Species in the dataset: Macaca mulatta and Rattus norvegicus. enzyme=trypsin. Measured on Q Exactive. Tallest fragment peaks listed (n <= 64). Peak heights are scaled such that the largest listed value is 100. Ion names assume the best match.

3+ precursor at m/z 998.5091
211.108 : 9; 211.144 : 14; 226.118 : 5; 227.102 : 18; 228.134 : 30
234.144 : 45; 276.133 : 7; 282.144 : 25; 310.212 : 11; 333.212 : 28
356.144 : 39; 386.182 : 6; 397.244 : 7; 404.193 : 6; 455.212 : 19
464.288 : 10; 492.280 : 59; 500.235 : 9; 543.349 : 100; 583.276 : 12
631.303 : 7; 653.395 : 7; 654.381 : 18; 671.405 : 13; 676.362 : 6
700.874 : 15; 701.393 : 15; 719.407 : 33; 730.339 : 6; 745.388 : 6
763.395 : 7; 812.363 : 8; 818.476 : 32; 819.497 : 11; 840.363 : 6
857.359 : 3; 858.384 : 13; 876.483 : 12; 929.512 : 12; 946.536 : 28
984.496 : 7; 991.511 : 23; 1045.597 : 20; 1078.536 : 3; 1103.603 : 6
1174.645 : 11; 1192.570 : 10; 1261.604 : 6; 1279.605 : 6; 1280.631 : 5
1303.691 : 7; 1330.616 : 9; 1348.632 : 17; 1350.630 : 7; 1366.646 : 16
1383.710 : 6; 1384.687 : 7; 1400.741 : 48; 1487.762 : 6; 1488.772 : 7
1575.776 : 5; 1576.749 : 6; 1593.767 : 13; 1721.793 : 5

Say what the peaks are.
234.144 -> y2, 333.212 -> y3, 543.349 -> y5, 671.405 -> y6, 818.476 -> y7, 946.536 -> y8, 1045.597 -> y9, 1174.645 -> y10, 1303.691 -> y11, 1400.741 -> y12, 700.874 -> y12²⁺, 1487.762 -> y13, 1383.710 -> y26²⁺, 228.134 -> b2, 719.407 -> b7, 1103.603 -> b11, 1593.767 -> b16, 653.395 -> y6-H2O, 654.381 -> y6-NH3, 929.512 -> y8-NH3, 211.108 -> b2-NH3, 701.393 -> b7-H2O, 1575.776 -> b16-H2O, 1576.749 -> b16-NH3, 211.144 -> internal-PL, 226.118 -> internal-QP, 227.102 -> internal-PE, 276.133 -> internal-QF, 282.144 -> internal-PPS, 310.212 -> internal-PIV, 356.144 -> internal-PEE, 397.244 -> internal-PIVS, 404.193 -> internal-QFQ, 455.212 -> internal-PEEV, 492.280 -> internal-PPSPL, 500.235 -> internal-PSSID, 730.339 -> internal-PEEVQF, 1488.772 -> y13 isotope

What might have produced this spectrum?
#1 VQPPSPLPSSIDSNSSPEEVQFQPIVSK (almost certain)

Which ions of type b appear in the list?
b2, b7, b11 and b16.

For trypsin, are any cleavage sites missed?
None present.

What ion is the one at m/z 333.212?
m/z 333.212 is due to y3, that is, the last 3 residues (VSK), charge 1+.

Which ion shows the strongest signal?
m/z 543.349 is identified as y5, representing the last 5 residues (PIVSK), charge 1+.